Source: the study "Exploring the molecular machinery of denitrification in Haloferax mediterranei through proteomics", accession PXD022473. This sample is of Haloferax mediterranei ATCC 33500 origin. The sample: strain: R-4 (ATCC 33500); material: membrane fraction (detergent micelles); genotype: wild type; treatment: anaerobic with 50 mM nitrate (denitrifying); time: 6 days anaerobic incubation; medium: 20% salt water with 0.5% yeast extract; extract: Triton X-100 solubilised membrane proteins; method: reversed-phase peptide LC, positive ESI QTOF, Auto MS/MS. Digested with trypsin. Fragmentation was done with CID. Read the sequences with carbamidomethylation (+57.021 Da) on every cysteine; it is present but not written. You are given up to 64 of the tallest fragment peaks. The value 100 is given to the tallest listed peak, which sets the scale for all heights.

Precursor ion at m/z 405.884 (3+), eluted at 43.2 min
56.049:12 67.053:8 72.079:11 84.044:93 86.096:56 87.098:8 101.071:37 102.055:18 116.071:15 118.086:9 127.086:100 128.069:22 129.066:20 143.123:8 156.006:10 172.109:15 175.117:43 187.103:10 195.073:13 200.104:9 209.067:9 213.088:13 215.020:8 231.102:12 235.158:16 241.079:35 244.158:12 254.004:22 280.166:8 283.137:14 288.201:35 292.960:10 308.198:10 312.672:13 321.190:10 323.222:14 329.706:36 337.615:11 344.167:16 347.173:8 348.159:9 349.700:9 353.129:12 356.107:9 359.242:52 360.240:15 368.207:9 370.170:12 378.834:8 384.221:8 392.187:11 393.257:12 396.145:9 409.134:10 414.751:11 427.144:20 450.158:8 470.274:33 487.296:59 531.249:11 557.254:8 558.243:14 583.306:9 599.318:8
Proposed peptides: {"EEEGLK[+43.0058]QALR": "strong, 90%"}
Molecular formula: C50H86N16O19
Calculated mass: 1214.6255 Da
Matched intensity: 48%
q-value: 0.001
Source protein: succinate dehydrogenase (sdhA, I3R8D5)
Residues: 502-511
Observed mass: 1214.630 Da
Order not fixed by the main ion series: G4-L5
Assigned peaks:
| m/z | ion |
|---|---|
| 84.044 | Imm-E-H2O |
| 86.096 | Imm-L/I |
| 87.098 | Imm-L/I 13C |
| 101.071 | Imm-Q |
| 102.055 | a(1) |
| 175.117 | y(1) |
| 241.079 | b(2)-H2O |
| 244.158 | y(4)(2+) |
| 288.201 | y(2) |
| 321.190 | y(5)-NH3(2+) |
| 329.706 | y(5)(2+) |
| 359.242 | y(3) |
| 414.751 | y(7)(2+) |
| 427.144 | b(4)-H2O |
| 470.274 | y(4)-NH3 |
| 487.296 | y(4) |
| 558.243 | b(5) |